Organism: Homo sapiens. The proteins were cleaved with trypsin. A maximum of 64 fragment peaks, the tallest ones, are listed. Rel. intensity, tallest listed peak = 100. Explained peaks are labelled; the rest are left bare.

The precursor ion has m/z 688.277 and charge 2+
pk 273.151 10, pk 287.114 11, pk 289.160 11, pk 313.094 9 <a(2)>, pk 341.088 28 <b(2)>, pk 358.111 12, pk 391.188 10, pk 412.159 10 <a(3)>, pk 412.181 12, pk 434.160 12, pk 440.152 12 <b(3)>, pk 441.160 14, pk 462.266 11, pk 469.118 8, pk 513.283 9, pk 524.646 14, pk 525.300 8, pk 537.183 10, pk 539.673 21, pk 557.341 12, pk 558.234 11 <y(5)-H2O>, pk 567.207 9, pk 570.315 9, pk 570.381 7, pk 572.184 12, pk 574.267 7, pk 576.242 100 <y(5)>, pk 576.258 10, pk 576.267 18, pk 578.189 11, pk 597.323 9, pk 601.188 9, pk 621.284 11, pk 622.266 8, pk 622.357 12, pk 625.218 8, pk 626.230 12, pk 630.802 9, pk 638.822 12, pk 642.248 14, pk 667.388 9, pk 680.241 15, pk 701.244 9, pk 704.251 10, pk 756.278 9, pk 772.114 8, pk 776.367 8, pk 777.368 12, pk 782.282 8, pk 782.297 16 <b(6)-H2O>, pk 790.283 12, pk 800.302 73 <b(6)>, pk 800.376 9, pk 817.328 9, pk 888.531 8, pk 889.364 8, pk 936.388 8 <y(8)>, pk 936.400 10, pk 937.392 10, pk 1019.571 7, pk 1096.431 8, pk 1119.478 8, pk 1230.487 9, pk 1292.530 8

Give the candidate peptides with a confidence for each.
PY(ph)VC(cam)TVPGC(cam)DK
Certainty: confident

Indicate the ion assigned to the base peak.
Assignment for m/z 576.242: y(5), i.e. the last 5 residues (PGCDK), charge 1+.

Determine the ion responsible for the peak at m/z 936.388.
m/z 936.388 is labelled y(8), which refers to the last 8 residues (CTVPGCDK), charge 1+.

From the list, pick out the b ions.
b2, b3 and b6.